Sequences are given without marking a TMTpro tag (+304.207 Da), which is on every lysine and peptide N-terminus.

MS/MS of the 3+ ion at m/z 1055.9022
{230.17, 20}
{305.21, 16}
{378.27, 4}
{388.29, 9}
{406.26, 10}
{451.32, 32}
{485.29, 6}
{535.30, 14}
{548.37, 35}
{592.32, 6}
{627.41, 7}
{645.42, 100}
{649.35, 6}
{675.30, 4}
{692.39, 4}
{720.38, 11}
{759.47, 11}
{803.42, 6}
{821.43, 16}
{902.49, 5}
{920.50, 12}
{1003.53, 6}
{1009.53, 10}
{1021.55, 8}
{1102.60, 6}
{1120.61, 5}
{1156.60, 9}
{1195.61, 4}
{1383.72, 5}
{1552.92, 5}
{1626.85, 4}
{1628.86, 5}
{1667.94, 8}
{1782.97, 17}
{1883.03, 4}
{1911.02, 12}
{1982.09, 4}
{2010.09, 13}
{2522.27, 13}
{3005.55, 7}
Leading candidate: TEGGATVTVKDDQVFSM[+31.9898]NPPK
Confidence: fairly confident, 85%
Mods: dioxidation on M17 | Calculated monoisotopic mass: 3164.6845 Da | Error: +0.1 ppm | Share of listed intensity explained: 85% | Source protein: Myosin-4 (Myh4, Q5SX39) | Residues: 64-84 | Protein's organism: Mus musculus
What each peak is: 305.21 = cleaved tag, 378.27 = a(1), 406.26 = b(1), 451.32 = y(1), 535.30 = b(2), 548.37 = y(2), 592.32 = b(3), 627.41 = y(3)-H2O, 645.42 = y(3), 649.35 = b(4), 692.39 = a(5), 720.38 = b(5), 759.47 = y(4), 803.42 = b(6)-H2O, 821.43 = b(6), 902.49 = b(7)-H2O, 920.50 = b(7), 1003.53 = b(8)-H2O, 1009.53 = y(6), 1021.55 = b(8), 1102.60 = b(9)-H2O, 1120.61 = b(9), 1156.60 = y(7), 1195.61 = b(17)-NH3²⁺, 1383.72 = y(9), 1552.92 = b(10), 1667.94 = b(11), 1782.97 = b(12), 1883.03 = a(13), 1911.02 = b(13), 2010.09 = b(14)

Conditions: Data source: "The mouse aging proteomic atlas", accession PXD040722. Sample: Mus musculus. Recorded for this sample: strain: C57BL/6J; genotype: wild type; mixed in run: ages 6, 15, 24 and 30 months. Protein digestion was performed with trypsin. The instrument was Orbitrap Fusion Lumos.